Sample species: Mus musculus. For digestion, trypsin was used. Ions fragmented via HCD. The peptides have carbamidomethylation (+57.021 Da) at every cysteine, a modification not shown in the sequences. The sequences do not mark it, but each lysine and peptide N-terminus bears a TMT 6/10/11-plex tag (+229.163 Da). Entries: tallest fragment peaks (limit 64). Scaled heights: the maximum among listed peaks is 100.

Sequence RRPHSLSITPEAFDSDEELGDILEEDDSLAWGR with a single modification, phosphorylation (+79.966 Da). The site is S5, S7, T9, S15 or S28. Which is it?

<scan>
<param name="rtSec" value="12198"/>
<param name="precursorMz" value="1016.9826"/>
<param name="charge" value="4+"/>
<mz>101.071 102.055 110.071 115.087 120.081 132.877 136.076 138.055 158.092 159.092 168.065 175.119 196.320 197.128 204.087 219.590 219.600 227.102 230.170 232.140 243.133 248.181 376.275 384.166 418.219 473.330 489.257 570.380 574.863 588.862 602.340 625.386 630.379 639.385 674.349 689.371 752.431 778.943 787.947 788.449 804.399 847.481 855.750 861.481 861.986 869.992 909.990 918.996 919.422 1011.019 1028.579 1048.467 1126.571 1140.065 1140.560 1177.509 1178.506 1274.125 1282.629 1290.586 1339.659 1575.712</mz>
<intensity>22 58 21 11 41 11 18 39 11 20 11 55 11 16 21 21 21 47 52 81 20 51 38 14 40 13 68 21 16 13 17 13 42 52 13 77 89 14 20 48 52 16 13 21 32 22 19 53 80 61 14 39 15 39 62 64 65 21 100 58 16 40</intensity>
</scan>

Take b9^2 at 639.385, b11^2 at 752.431 and b14^2 at 918.996: this evidence fits S15 and not T9. The fragment evidence, b9^2 at 639.385, b11^2 at 752.431 and b14^2 at 918.996, agrees with S15 but not with S7. When tested against b9^2 at 639.385, b11^2 at 752.431 and b14^2 at 918.996, the placement at S15 holds and the placement at S5 does not. S15 carries the modification: RRPHSLSITPEAFDS[Phospho]DEELGDILEEDDSLAWGR.

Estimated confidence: 95%
Ion assignments:
m/z 175.119: y1
m/z 232.140: y2
m/z 418.219: y3
m/z 489.257: y4
m/z 602.340: y5
m/z 689.371: y6
m/z 804.399: y7
m/z 919.422: y8
m/z 1048.467: y9
m/z 1177.509: y10
m/z 1290.586: y11
m/z 1575.712: y14
m/z 588.862: b8^2
m/z 639.385: b9^2
m/z 752.431: b11^2
m/z 787.947: b12^2
m/z 861.481: b13^2
m/z 918.996: b14^2
m/z 158.092: y1-NH3
m/z 630.379: b9-H2O^2
m/z 778.943: b12-H2O^2
m/z 909.990: b14-H2O^2
m/z 1011.019: b16-H3PO4^2
m/z 1140.065: b18-H3PO4^2
m/z 1282.629: b21-H3PO4^2
m/z 227.102: int PE
m/z 243.133: int EL
m/z 102.055: imm(E)
m/z 110.071: imm(H)
m/z 120.081: imm(F)
m/z 159.092: imm(W)
m/z 230.170: tag ion
m/z 861.986: b13^2 M+1
m/z 1140.560: b18-H3PO4^2 M+1
m/z 1178.506: y10 M+1